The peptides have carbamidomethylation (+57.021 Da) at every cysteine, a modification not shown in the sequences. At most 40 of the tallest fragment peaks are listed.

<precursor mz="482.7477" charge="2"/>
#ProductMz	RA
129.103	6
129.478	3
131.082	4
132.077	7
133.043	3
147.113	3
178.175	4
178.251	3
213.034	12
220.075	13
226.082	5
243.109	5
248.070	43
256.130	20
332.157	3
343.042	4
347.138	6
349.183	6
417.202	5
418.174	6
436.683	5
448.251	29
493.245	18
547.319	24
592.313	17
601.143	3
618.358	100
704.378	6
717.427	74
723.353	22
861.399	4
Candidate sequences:
* SCVAVVSSR (confidence 0.99)
Elemental formula: C38H69N13O14S
Precursor mass error: +0.1 ppm
Backbone bonds with an ion: 5 of 8
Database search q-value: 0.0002
Order taken from the database: S1-C2, S7-R9
Identified fragments:
y6	618.36
y7	717.43
b2	248.07
y4	448.25
y5	547.32
a2	220.08
b3	347.14
b4	418.17
y3	349.18
y3-NH3	332.16
C(cam) immonium	133.04

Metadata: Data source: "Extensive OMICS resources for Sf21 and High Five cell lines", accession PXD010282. Species in the dataset: Spodoptera frugiperda and Trichoplusia ni. Experimental condition: strain: High Five; material: cells; extract: tryptic peptides, high pH reversed-phase prefractionated; method: MaxQuant Andromeda peak list, HCD FTMS. The digesting enzyme was trypsin. Charge deconvolution was applied to those fragments whose charge was readable.